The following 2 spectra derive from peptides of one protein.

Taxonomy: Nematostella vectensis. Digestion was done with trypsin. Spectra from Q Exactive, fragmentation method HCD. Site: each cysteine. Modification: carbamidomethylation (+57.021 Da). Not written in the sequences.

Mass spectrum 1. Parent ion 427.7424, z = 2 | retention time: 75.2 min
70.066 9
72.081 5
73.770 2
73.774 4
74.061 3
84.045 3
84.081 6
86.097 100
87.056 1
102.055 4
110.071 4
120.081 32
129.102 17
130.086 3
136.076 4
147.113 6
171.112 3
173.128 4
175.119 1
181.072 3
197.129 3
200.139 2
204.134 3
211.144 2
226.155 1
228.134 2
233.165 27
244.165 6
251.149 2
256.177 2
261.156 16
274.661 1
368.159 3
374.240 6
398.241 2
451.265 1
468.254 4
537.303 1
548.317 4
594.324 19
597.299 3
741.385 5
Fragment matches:
* 147.113 = y1 +K
* 204.134 = y2 +G
* 374.240 = y4 +IG
* 537.303 = y5 +Y
* 741.385 = y7 +FG
* 261.156 = b2 +LF
* 594.324 = b5 +GYI
* 129.102 = y1-H2O
* 130.086 = y1-NH3
* 233.165 = a2
* 171.112 = int(IG)
* 228.134 = int(IGG)
* 368.159 = int(FGY)
* 84.081 = imm(K-NH3)
* 86.097 = imm(L/I)
* 120.081 = imm(F)
* 136.076 = imm(Y)
Match: LFGYIGGK
Certainty: secure, 99%

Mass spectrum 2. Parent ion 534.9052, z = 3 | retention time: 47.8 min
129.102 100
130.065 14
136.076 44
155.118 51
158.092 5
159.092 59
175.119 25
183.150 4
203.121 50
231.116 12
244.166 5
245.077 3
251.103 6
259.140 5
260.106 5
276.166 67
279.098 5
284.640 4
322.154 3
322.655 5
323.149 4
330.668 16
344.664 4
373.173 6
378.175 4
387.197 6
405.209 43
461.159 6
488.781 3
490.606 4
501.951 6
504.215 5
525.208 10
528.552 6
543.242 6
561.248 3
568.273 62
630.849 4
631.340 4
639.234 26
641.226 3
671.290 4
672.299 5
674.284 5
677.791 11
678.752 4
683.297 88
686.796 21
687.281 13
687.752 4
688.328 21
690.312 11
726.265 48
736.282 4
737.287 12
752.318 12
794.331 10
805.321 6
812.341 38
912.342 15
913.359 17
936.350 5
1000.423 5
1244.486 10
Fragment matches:
* 175.119 = y1 +R
* 276.166 = y2 +T
* 405.209 = y3 +E
* 568.273 = y4 +Y
* 284.640 = y4^2
* 683.297 = y5 +D
* 812.341 = y6 +E
* 1000.423 = y8 +ST
* 1244.486 = y10 +DE
* 686.796 = y11^2 +K
* 752.318 = y12^2 +M
* 231.116 = b2 +VM
* 690.312 = b6
* 158.092 = y1-NH3
* 259.140 = y2-NH3
* 387.197 = y3-H2O
* 794.331 = y6-H2O
* 677.791 = y11-H2O^2
* 672.299 = b6-H2O
* 203.121 = a2
* 245.077 = int(DE)
* 251.103 = int(DY-CO)
* 279.098 = int(DY)
* 373.173 = int(KDE)
* 504.215 = int(MKDE)
* 136.076 = imm(Y)
Match: VMKDESTEDYETR
Certainty: secure, 99%

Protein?
Heme-binding protein 1 (NEMVEDRAFT_v1g111050, A7SAG2).

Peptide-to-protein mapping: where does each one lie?
VMKDESTEDYETR (4-16), LFGYIGGK (44-51).

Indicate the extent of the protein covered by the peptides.
21 of the 174 residues, or 12%.